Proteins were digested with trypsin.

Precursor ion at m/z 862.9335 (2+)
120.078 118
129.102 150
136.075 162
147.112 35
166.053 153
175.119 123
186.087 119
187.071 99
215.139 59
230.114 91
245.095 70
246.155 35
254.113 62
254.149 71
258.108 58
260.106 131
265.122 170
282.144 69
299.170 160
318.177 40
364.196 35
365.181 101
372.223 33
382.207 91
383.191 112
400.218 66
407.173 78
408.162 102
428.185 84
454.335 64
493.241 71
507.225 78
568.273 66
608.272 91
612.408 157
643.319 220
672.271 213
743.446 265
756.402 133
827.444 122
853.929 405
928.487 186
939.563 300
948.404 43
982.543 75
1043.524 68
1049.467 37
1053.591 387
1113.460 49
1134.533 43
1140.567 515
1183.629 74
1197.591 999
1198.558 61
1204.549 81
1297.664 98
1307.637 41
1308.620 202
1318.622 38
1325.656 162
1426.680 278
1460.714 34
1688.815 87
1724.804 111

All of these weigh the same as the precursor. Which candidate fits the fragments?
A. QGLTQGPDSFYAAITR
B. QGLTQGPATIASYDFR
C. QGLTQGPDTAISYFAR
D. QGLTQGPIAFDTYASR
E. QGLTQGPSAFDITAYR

Answer: C

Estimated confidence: high
Peak annotations:
* 120.078 = F immonium
* 136.075 = Y immonium
* 175.119 = y1
* 186.087 = b2
* 215.139 = int LT
* 230.114 = int TQ
* 246.155 = y2
* 282.144 = b3-NH3
* 299.170 = b3
* 372.223 = a4
* 382.207 = b4-H2O
* 383.191 = b4-NH3
* 400.218 = b4
* 568.273 = b6-NH3
* 643.319 = y5
* 756.402 = y6
* 827.444 = y7
* 853.929 = parent-H2O++
* 928.487 = y8
* 1043.524 = y9
* 1140.567 = y10
* 1197.591 = y11
* 1307.637 = y12-H2O
* 1308.620 = y12-NH3
* 1325.656 = y12
* 1426.680 = y13